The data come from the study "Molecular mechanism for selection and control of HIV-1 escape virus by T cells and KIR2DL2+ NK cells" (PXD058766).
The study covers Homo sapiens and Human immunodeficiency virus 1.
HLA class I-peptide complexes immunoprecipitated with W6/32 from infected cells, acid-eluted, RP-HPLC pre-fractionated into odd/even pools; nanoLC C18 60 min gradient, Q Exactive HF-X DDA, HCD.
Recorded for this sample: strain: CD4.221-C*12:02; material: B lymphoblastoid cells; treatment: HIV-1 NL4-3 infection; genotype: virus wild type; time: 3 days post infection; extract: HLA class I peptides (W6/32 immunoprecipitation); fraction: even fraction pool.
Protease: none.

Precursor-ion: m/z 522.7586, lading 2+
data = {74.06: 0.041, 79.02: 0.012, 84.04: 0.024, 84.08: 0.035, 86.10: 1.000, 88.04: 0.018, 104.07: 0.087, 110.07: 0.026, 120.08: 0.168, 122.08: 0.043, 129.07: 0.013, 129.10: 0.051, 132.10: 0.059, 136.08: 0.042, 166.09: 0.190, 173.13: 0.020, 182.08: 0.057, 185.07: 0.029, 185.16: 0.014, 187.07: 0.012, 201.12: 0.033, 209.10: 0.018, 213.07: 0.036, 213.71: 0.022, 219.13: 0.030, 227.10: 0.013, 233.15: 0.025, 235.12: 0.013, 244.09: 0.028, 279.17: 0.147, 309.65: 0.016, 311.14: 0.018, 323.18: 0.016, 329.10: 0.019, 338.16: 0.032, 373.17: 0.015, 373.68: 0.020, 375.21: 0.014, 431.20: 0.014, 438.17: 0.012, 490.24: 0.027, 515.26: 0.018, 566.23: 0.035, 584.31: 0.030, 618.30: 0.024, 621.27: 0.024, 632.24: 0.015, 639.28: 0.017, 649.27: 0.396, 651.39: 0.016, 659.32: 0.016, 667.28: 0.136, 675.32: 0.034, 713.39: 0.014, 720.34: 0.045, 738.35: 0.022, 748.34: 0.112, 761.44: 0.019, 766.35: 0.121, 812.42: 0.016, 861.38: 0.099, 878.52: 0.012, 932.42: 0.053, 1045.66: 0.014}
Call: HANDQTVIF
Conf.: 0.99
Mods: none; Molecular formula: C46H69N13O15; Calculated monoisotopic mass: 1043.5036 Da; Precursor mass error: -0.9 ppm; Cleavages seen: 6 of 8; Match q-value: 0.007; From protein: Outer kinetochore KNL1 complex subunit KNL1 (KNL1, Q8NG31); Position in protein: 163-171; Organism: Homo sapiens
Fragment matches: T immonium = 74.06, Q-NH3 immonium = 84.04, L/I immonium = 86.10, D immonium = 88.04, H immonium = 110.07, F immonium = 120.08, y1 = 166.09, int. TV-CO = 173.13, int. TV = 201.12, b2 = 209.10, int. DQ = 244.09, y2 = 279.17, b4 = 438.17, b5 = 566.23, a6 = 639.28, b6-H2O = 649.27, b6 = 667.28, a7 = 738.35, b7-H2O = 748.34, b7 = 766.35